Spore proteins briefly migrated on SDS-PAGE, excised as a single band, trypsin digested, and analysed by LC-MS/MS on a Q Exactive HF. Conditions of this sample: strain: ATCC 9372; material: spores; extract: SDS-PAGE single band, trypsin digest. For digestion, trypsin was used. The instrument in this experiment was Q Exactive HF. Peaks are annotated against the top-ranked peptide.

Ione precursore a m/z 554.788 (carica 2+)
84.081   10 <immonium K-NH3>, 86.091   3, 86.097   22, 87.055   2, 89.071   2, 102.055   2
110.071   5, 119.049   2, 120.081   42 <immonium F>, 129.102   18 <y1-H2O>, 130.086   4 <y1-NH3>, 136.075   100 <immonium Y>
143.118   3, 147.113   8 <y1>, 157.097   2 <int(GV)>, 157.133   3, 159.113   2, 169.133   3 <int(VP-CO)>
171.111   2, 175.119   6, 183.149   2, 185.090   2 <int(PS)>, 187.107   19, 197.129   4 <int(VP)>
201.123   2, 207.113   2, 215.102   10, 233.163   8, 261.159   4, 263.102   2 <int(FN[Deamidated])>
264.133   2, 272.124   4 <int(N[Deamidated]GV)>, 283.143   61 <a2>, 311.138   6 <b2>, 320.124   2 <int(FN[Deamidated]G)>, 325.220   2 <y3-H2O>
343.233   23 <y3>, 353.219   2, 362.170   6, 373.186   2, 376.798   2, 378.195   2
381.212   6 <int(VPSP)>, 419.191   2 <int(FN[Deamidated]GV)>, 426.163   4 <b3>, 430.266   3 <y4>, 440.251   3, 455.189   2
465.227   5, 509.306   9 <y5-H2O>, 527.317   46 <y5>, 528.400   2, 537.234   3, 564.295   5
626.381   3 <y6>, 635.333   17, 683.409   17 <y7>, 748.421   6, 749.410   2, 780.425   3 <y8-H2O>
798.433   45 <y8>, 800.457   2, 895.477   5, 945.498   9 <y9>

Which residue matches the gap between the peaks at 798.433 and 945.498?
Observed 147.065, residue mass 147.068, matched to phenylalanine (F).

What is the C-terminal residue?
Lysine (K).

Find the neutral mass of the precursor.
1107.561 Da = 2 × (m/z − 1.00728).

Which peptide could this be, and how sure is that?
#1 YFN[Deamidated]GVPSPVK (secure)